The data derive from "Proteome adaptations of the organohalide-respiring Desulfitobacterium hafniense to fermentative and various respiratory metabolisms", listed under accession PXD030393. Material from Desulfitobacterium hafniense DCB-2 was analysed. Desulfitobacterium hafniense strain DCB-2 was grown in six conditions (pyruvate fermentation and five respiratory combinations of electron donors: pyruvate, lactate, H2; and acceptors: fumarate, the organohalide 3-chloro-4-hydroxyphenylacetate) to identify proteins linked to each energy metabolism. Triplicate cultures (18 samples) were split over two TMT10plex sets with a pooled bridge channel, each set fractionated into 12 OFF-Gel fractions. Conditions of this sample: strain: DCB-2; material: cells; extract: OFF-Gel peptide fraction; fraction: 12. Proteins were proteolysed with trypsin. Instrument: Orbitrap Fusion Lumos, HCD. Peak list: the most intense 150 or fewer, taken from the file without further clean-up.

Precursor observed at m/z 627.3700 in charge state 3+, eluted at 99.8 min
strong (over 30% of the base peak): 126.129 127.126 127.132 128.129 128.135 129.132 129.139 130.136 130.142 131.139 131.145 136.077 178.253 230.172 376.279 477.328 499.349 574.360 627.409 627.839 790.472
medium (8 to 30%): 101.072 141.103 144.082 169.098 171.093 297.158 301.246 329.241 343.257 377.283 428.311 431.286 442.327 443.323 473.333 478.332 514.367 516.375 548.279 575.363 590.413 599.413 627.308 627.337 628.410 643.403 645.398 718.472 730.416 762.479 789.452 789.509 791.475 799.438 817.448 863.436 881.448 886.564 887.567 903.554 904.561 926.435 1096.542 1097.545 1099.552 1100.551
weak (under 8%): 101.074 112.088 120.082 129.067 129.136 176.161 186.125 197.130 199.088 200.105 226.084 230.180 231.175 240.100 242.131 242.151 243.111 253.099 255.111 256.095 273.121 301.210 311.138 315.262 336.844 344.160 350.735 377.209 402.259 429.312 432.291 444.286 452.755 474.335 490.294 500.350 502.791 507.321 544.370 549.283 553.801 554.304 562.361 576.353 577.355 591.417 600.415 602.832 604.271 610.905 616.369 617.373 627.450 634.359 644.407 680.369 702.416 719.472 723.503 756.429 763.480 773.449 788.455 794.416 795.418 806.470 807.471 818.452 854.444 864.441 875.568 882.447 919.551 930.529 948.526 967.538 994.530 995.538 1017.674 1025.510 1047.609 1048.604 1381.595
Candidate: [TMT6plex]-M[Oxidation]LW[Trp->Kynurenin]NSIPAQLTK[TMT6plex]
Probability: 90%
Other candidates: none
Molecular formula: C79[13C]8H144N18[15N]2O23S
Precursor error: +12.7 ppm
Backbone bonds with an ion: 11 of 11
From protein: ATPase (Dhaf_3692, B8FR21)
Location: 237-248
Neutral mass: 1879.088 Da
Matched peaks: 101.072 Q immonium, 126.129 tag reporter, 127.126 tag reporter, 127.132 tag reporter, 128.129 tag reporter, 128.135 tag reporter, 129.132 tag reporter, 129.136 tag reporter, 129.139 tag reporter, 130.136 tag reporter, 130.142 tag reporter, 131.139 tag reporter, 131.145 tag reporter, 230.172 intact tag, 231.175 intact tag+i, 297.158 int. PAQ, 350.735 y4-18(2+), 376.279 y1, 377.209 b1, 377.283 y1+i, 477.328 y2, 478.332 y2+i, 490.294 b2, 590.413 y3, 591.417 y3+i, 616.369 b3-64, 680.369 b3, 718.472 y4, 719.472 y4+i, 730.416 b4-64, 789.509 y5, 794.416 b4, 795.418 b4+i, 817.448 b5-64, 818.452 b5-64+i, 863.436 b5-18, 864.441 b5-18+i, 881.448 b5, 882.447 b5+i, 886.564 y6, 887.567 y6+i, 930.529 b6-64, 994.530 b6, 995.538 b6+i